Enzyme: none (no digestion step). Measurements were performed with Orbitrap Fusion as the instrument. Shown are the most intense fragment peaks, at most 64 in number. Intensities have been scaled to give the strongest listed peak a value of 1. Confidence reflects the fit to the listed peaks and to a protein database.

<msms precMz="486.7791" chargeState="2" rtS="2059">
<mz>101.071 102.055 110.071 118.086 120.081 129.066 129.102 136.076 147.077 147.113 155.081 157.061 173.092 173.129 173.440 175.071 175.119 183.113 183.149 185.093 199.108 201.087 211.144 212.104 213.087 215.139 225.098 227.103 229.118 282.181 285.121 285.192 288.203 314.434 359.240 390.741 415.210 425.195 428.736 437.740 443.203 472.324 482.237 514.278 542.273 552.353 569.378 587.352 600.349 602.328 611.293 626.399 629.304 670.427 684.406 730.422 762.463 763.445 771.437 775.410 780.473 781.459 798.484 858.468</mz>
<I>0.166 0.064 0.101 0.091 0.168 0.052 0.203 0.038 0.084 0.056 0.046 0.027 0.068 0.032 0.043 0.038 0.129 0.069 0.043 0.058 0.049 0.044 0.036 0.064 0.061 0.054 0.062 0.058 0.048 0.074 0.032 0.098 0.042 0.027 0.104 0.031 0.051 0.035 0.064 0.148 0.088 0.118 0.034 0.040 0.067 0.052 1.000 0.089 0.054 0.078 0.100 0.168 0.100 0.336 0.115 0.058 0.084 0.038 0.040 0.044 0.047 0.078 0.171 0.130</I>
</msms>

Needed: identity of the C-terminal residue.
Arginine (R)

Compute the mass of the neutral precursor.
The calculation (m/z − 1.00728) × 2 returns 971.544 Da.

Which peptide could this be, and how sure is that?
SSQTPLALR, firm

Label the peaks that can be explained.
y1 (175.12) | y2 (288.20) | y3 (359.24) | y4 (472.32) | y5 (569.38) | y5^2 (285.19) | y6 (670.43) | y7 (798.48) | b2 (175.07) | y5-NH3 (552.35) | y7-H2O (780.47) | y7-NH3 (781.46) | y7-H2O^2 (390.74) | b2-H2O (157.06) | b3-H2O (285.12) | a2 (147.08) | internal PL-CO (183.15) | internal TP (199.11) | internal PL (211.14) | internal PLA (282.18) | immonium Q (101.07)

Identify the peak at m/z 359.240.
The peak at m/z 359.240 is the ion y3, which here means the last 3 residues (ALR), charge 1+.

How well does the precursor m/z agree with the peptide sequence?
We calculate m/z 486.7773, so the error is +3.8 ppm.

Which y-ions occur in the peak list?
y1, y2, y3, y4, y5, y6 and y7.

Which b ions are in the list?
b2.